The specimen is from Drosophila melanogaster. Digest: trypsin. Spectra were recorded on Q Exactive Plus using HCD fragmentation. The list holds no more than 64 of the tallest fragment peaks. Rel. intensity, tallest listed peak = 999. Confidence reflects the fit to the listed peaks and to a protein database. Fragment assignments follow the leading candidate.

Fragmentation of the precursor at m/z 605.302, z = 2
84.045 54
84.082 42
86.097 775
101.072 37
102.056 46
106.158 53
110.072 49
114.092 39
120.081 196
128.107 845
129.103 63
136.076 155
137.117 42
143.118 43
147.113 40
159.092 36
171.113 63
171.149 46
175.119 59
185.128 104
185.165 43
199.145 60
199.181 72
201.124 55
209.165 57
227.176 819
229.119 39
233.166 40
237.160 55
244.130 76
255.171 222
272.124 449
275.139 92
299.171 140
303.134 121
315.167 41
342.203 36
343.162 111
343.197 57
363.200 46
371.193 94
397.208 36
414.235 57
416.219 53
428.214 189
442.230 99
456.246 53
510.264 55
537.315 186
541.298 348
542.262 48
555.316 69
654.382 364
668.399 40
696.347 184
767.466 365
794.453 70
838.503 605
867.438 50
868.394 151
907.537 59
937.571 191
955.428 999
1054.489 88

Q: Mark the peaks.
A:
175.119,y1
363.200,y3
510.264,y4
696.347,y5
868.394,y7
955.428,y8
1054.489,y9
255.171,b2
342.203,b3
237.160,b2-H2O
128.107,a1
227.176,a2
244.130,internal-VSG
86.097,imm L/I
120.081,imm F
159.092,imm W

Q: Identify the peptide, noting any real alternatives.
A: [+42.0106]-LVSGDWFTSR
Probability correct: 85%
Next best: none close

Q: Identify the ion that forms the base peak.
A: m/z: 955.428 | Ion: y8 | Description: the last 8 residues (SGDWFTSR), charge 1+

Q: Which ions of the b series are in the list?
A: b2 and b3.

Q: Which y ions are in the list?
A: y1, y3, y4, y5, y7, y8 and y9.

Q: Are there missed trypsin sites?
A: No missed cleavages.